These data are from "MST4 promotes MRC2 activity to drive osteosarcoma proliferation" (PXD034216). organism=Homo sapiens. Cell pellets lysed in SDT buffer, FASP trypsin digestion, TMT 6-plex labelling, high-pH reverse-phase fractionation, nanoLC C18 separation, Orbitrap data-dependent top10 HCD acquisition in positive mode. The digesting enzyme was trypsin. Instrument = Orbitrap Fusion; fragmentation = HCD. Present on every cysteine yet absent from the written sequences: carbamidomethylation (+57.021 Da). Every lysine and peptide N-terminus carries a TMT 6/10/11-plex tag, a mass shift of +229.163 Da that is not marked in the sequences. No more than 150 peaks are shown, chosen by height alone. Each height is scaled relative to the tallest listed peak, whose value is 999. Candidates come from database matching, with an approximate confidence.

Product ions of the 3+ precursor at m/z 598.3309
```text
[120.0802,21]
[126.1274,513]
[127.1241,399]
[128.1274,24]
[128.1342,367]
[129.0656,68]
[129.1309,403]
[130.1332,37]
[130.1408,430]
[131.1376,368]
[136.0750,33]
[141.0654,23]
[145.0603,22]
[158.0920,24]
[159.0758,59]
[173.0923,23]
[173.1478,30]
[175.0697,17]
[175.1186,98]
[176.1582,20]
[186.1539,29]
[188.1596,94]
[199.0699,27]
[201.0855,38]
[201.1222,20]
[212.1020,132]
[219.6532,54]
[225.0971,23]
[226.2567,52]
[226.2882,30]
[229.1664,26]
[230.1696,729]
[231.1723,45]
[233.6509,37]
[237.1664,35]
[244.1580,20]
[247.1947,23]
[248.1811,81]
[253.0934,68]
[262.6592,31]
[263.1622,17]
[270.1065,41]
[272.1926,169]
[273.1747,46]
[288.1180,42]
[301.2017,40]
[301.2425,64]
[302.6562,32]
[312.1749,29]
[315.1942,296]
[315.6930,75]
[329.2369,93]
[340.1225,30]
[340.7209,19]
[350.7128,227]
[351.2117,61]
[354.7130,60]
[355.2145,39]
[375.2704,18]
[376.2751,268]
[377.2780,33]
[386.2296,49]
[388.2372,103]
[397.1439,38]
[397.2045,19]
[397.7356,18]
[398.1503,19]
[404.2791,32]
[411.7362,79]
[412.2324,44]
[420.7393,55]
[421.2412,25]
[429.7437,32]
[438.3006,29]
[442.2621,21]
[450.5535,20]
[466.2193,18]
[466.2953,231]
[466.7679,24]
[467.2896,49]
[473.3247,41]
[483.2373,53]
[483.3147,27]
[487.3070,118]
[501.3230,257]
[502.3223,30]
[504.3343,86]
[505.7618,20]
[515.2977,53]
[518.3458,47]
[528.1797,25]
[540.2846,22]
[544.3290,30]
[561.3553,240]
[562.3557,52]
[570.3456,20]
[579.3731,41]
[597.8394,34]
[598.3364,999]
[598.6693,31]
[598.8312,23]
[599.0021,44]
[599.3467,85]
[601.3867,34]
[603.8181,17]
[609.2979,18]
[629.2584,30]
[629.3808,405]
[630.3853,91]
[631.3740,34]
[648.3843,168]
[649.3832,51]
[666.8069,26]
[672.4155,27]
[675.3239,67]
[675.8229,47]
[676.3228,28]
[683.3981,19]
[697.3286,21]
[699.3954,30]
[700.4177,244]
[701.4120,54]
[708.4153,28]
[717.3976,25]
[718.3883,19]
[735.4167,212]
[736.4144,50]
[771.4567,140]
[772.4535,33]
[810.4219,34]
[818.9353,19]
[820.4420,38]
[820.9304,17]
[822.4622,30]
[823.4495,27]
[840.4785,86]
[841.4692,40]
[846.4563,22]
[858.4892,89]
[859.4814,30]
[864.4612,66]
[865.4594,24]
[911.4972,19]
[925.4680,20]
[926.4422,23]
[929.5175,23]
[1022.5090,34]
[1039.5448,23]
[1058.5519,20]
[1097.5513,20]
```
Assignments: 126.13 = reporter, 127.12 = reporter, 128.13 = reporter, 128.13 = reporter, 129.13 = reporter, 130.13 = reporter, 130.14 = reporter, 131.14 = reporter, 230.17 = whole tag, 231.17 = whole tag isotope, 244.16 = y2-NH3^2+, 270.11 = internal-SAE-H2O, 288.12 = internal-SAE, 301.20 = b1, 376.28 = y1, 377.28 = y1 isotope, 388.24 = b2, 473.32 = a3, 483.31 = b3-H2O, 487.31 = y2-NH3, 501.32 = b3, 502.32 = b3 isotope, 504.33 = y2, 544.33 = y3-NH3, 561.36 = y3, 562.36 = y3 isotope, 601.39 = a4, 629.38 = b4, 630.39 = b4 isotope, 648.38 = y4, 649.38 = y4 isotope, 683.40 = b5-NH3, 700.42 = b5, 718.39 = y5-NH3, 735.42 = y5, 736.41 = y5 isotope, 771.46 = b6, 772.45 = b6 isotope, 840.48 = b7-H2O, 841.47 = b7-NH3, 846.46 = y6-H2O, 858.49 = b7, 864.46 = y6, 865.46 = y6 isotope, 929.52 = b8, 1058.55 = b9
What it could be:
#1 ASIQAASAESSGQK (prob. 0.99)
Formula: C69[13C]8H131N19[15N]2O27 | Theoretical neutral mass: 1791.9732 Da | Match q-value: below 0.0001 | From protein: Deoxynucleotidyltransferase terminal-interacting protein 2 (DNTTIP2, Q5QJE6) | Organism: Homo sapiens | Observed mass: 1791.971 Da